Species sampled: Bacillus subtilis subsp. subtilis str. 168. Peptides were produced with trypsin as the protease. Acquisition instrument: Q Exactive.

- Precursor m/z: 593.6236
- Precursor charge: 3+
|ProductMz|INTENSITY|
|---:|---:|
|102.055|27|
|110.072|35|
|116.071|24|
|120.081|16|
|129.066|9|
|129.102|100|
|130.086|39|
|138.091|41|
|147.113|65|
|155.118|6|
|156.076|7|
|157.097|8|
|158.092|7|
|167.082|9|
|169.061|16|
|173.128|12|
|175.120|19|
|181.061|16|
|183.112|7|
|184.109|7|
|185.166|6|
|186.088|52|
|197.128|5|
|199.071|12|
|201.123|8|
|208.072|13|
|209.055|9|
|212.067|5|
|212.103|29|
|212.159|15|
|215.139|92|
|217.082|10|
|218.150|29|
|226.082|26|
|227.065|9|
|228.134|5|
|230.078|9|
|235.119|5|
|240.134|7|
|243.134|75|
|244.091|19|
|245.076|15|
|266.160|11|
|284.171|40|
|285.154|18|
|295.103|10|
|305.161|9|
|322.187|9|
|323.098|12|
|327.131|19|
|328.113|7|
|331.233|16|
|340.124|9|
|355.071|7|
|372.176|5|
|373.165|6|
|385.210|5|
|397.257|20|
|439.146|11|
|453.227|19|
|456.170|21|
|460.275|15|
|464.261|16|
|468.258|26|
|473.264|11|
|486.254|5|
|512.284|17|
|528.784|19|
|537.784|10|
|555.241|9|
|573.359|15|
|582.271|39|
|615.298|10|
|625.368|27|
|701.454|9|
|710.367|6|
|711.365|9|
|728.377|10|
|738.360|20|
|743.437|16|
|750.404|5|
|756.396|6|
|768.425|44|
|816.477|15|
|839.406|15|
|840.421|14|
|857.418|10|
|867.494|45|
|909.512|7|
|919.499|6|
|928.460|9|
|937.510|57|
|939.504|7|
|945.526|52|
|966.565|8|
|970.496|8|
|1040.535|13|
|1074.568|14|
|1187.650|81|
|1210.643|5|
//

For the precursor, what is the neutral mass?
Computed: 1777.849 Da. Method: (m/z − 1.00728) × 3.

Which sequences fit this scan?
ENNPNDEVVE[Methyl]LDLHK, probability 0.90

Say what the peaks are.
{"a(1)": 102.055, "imm. H": 110.072, "y(1)-H2O": 129.102, "y(1)-NH3": 130.086, "y(1)": 147.113, "b(2)-H2O": 226.082, "b(2)-NH3": 227.065, "b(2)": 244.091, "y(2)-H2O": 266.160, "y(2)": 284.171, "int PND": 327.131, "b(3)-H2O": 340.124, "int E[Methyl]LD": 372.176, "y(3)": 397.257, "int PNDE": 456.170, "y(4)": 512.284, "int PNDEV": 555.241, "y(5)": 625.368, "y(12)++": 711.365, "y(6)-H2O": 750.404, "y(6)": 768.425, "y(7)": 867.494, "y(8)": 966.565, "y(10)": 1210.643}

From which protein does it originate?
FMN-dependent NADH:quinone oxidoreductase 1 (azoR1, O35022), residues 32 to 46.

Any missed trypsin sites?
No missed sites.

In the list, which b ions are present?
b2.